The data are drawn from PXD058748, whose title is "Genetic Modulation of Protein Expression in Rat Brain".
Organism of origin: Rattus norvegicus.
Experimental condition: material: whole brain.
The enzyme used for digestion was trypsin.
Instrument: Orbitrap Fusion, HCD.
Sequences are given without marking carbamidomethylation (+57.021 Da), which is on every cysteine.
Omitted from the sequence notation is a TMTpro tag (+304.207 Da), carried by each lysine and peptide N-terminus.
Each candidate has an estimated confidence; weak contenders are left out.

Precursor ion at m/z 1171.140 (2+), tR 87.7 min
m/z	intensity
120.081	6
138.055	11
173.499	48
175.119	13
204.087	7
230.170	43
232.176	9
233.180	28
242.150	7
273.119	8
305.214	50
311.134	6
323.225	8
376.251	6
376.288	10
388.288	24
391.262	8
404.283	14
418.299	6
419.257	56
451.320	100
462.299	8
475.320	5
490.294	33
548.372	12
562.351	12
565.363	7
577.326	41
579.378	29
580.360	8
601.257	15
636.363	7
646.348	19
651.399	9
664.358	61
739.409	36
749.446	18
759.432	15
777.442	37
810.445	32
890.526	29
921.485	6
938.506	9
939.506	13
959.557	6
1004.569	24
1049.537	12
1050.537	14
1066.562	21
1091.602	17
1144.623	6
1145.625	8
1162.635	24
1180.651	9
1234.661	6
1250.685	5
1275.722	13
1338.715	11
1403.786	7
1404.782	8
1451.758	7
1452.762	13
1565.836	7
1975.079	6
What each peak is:
451.320 y1 +K
579.378 y2 +Q
739.409 y3 +C
810.445 y4 +A
938.506 y5 +Q
1066.562 y6 +Q
1250.685 y8 +AI
1451.758 y10 +NS
419.257 b1 +N
490.294 b2 +A
577.326 b3 +S
664.358 b4 +S
777.442 b5 +I
890.526 b6 +L
1004.569 b7 +N
1091.602 b8 +S
1162.635 b9 +A
1275.722 b10 +I
1403.786 b11 +Q
562.351 y2-NH3
921.485 y5-NH3
1049.537 y6-NH3
646.348 b4-H2O
759.432 b5-H2O
1144.623 b9-H2O
391.262 a1
462.299 a2
636.363 a4
749.446 a5
242.150 IQ internal
273.119 NSA internal
305.214 cleaved tag
1050.537 y6-NH3 13C
1145.625 b9-H2O 13C
1404.782 b11 13C
Match: NASSILNSAIQQACQK
P(correct): 99%
Modifications: only the fixed ones; Theoretical neutral mass: 2340.2717 Da; Share of listed intensity explained: 68%; Bond coverage: 15 of 15; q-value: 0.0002; Protein: A-kinase anchor protein SPHKAP (Sphkap, P0C6C0); Species: Rattus norvegicus; Observed mass: 2340.265 Da; Residues whose order the peaks leave open: none